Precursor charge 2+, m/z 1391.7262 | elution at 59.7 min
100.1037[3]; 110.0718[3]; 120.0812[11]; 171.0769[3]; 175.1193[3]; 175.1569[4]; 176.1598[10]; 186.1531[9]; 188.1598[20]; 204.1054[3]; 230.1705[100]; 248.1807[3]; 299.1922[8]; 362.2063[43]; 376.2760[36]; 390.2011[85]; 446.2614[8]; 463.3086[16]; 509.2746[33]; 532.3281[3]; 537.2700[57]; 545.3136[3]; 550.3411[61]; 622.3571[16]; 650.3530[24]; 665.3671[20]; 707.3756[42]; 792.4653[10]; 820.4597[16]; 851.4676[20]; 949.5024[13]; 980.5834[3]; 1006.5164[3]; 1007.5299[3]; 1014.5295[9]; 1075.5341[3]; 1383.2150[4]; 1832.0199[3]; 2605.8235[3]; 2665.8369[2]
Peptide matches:
  [+229.1629]-C[+57.0215]FIGLEGSTSFLNLYSVDSSK[+229.1629] | confident, 99%
Modified residues: a TMT 6/10/11-plex tag on the N-terminus, carbamidomethylation on C1 and a TMT 6/10/11-plex tag on K21
Calculated monoisotopic mass: 2781.4301 Da
Backbone bonds with an ion: 13 of 20
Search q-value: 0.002
From protein: Titin (Ttn, A2ASS6)
Stretches of unproven order: S8-L14, S16-V17
Ions assigned:
120.0812	imm(F)
230.1705	whole tag
362.2063	a1
376.2760	y1
390.2011	b1
463.3086	y2
509.2746	a2
532.3281	y3-H2O
537.2700	b2
550.3411	y3
622.3571	a3
650.3530	b3
665.3671	y4
707.3756	b4
792.4653	a5
820.4597	b5
851.4676	y6
949.5024	b6
1006.5164	b7
1014.5295	y7
1383.2150	p-NH3++

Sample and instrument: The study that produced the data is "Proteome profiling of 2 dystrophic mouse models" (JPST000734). The sample was obtained from Mus musculus. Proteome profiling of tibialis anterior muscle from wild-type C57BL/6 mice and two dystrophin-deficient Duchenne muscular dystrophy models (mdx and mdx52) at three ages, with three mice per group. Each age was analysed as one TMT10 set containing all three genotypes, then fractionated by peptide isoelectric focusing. The sample: strain: C57BL/6 background; material: tibialis anterior muscle; health: mixed: healthy and Duchenne muscular dystrophy models; time: 16 weeks of age; multiplexed genotypes: wild type, mdx, mdx52 (3 mice each); fraction: IEF fraction 37. Enzyme: trypsin. Precursors were fragmented using HCD; instrument: Q Exactive.